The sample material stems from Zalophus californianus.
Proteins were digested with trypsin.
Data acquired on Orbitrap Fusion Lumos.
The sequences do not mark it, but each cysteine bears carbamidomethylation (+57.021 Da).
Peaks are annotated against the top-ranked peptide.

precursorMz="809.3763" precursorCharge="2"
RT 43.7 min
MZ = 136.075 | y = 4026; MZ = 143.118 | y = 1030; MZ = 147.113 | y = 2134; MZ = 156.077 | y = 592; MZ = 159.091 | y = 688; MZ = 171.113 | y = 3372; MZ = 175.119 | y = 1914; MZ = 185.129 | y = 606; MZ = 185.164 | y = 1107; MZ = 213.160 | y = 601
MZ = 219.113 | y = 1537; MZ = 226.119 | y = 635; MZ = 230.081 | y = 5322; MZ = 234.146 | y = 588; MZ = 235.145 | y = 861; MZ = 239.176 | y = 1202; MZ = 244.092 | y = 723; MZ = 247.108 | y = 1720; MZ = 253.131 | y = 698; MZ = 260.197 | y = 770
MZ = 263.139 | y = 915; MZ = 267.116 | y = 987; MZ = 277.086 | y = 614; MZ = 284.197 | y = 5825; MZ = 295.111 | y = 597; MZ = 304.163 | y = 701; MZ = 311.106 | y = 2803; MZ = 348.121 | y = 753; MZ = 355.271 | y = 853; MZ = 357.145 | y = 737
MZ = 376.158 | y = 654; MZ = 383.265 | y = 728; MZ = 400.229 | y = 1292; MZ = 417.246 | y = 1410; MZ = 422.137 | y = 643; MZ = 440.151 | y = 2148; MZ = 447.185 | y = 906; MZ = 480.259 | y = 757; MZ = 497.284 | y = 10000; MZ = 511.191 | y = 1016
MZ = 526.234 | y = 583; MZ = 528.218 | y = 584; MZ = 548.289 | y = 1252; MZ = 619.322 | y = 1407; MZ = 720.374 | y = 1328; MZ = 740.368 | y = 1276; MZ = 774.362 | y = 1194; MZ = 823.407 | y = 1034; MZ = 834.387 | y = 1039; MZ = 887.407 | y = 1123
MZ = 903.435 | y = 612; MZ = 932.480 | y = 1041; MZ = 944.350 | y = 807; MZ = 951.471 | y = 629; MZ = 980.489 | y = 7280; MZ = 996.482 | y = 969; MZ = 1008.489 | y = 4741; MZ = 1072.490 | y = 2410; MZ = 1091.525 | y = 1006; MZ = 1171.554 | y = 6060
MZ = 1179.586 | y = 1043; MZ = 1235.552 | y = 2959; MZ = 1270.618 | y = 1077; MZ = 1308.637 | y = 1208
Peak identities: 147.113 (y1 +K), 1072.490 (y8), 1171.554 (y9 +V), 1270.618 (y10 +V), 277.086 (b2 +M(ox)E), 348.121 (b3 +A), 447.185 (b4 +V), 1008.489 (y8-CH4SO), 136.075 (imm. Y)
First choice: M(ox)EAVVNLYQEM(ox)MK (confidence 55%) / M(ox)EAVVNLYQEMM(ox)K (confidence 35%)
The doubt is over which residue is modified.
Protein: Elongation of very long chain fatty acids protein 1 (ELOVL1, A0A6J2ELI5)
Protein positions: 20-32
Measured neutral mass: 1616.738 Da
Probably co-isolated: YM(ox)EAQPYTAMGNVK [z=2] - 311.106 (b2), 417.246 (y4), 440.151 (b3), 548.289 (y5), 619.322 (y6), 720.374 (y7), 980.489 (y9), 1179.586 (y11)